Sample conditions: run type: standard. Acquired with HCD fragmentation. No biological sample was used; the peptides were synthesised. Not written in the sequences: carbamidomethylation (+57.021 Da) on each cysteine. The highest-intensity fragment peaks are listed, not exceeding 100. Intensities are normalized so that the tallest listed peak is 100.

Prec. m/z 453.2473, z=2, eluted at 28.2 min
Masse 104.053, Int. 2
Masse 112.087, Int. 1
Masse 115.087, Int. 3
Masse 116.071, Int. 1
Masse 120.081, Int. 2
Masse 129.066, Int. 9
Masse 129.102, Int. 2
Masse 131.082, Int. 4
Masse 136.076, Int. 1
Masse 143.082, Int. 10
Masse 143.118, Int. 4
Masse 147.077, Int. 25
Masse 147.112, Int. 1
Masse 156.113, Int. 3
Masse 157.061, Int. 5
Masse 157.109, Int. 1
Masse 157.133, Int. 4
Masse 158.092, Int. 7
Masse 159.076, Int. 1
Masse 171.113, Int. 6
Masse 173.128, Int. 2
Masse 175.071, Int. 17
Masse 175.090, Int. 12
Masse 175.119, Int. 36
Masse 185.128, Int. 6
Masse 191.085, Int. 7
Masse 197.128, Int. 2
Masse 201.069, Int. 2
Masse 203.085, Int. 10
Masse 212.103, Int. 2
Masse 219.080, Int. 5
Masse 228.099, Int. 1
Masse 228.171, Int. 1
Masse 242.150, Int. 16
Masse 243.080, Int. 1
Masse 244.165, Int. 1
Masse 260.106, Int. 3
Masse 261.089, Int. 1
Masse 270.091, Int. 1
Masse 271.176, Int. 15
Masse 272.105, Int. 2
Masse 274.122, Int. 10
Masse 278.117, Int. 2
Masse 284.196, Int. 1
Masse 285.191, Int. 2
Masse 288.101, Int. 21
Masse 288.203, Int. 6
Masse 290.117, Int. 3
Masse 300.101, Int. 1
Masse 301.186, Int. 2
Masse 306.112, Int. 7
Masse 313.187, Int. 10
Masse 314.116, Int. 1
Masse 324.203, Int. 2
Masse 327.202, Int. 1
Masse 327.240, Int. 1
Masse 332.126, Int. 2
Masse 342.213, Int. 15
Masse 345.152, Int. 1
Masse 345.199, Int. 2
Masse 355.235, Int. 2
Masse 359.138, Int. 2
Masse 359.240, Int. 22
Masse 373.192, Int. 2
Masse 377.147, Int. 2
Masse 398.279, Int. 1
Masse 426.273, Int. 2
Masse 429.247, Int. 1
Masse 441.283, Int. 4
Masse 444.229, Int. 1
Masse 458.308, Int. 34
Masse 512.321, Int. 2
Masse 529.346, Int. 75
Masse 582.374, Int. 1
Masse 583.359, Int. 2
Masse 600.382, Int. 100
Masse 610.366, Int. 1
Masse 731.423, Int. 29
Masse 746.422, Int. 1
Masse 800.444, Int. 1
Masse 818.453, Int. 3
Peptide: SSMAAVALR, 0.99
PTMs: none | Formula: C37H68N12O12S | Error: +0.0 ppm | Share of listed intensity explained: 90% | Cleavages seen: 8 of 8 | Order taken from the database: none
Annotated peaks: 104.053 -> immonium M, 112.087 -> immonium R-NH3, 115.087 -> int. AA-CO, 143.082 -> int. AA, 143.118 -> int. AV-CO, 147.077 -> a2, 157.061 -> b2-H2O, 157.109 -> y1-H2O, 157.133 -> int. AL-CO, 158.092 -> y1-NH3, 171.113 -> int. AV, 175.071 -> b2, 175.090 -> int. MA-CO, 175.119 -> y1, 185.128 -> int. AL, 191.085 -> int. SM-CO, 201.069 -> int. SM-H2O, 203.085 -> int. MA, 219.080 -> int. SM, 242.150 -> int. AAV, 271.176 -> y2-NH3, 272.105 -> int. SMA-H2O, 274.122 -> int. MAA, 278.117 -> a3, 284.196 -> int. VAL, 288.101 -> b3-H2O, 288.203 -> y2, 290.117 -> int. SMA, 306.112 -> b3, 313.187 -> int. AAVA, 342.213 -> y3-NH3, 355.235 -> int. AVAL, 359.138 -> b4-H2O, 359.240 -> y3, 373.192 -> int. MAAV, 377.147 -> b4, 441.283 -> y4-NH3, 458.308 -> y4, 512.321 -> y5-NH3, 529.346 -> y5, 583.359 -> y6-NH3, 600.382 -> y6, 731.423 -> y7, 800.444 -> y8-H2O, 818.453 -> y8